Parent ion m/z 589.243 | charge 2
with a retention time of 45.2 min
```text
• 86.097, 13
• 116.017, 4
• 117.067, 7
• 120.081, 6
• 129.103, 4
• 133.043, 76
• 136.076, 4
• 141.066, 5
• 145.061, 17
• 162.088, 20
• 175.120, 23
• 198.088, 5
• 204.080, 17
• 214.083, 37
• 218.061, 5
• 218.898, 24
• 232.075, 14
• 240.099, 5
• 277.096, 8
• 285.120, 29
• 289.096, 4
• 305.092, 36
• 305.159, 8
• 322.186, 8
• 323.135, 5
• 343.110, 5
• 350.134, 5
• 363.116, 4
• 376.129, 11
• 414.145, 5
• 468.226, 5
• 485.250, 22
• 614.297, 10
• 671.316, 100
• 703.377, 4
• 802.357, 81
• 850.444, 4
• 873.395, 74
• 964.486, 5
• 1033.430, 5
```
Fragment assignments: 671.32 y5 | 802.36 y6 | 133.04 imm. C(cam) | 873.40 y7 | 305.09 b3 | 175.12 y1 | 485.25 y3 | 145.06 b2 | 204.08 int. C(+57.02)A-CO | 232.08 int. C(+57.02)A | 376.13 b4 | 614.30 y4 | 277.10 a3 | 305.16 y2-NH3 | 322.19 y2 | 117.07 a2 | 120.08 imm. F | 218.06 int. GC(+57.02) | 1033.43 y8 | 468.23 y3-NH3 | 350.13 int. GEY | 136.08 imm. Y | 289.10 int. GC(+57.02)A | 363.12 int. C(+57.02)AM
Plausible peptides:
- SGC(+57.02)AMGEYFR, 99%
Modified residues: carbamidomethylation on C3
Chemical formula: C49H72N14O16S2
Calculated monoisotopic mass: 1176.4692 Da
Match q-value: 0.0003
Measured neutral mass: 1176.471 Da
Termini: one end was not made by the enzyme
Order taken from the database: S1-G2

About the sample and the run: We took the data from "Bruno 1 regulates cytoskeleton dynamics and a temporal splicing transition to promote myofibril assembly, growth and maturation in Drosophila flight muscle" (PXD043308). Organism of origin: Drosophila melanogaster. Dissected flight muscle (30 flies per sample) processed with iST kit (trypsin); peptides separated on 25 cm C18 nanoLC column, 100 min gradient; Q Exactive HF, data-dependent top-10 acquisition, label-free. Conditions of this sample: material: flight muscle. The protease used was trypsin. Measured on Q Exactive HF (HCD).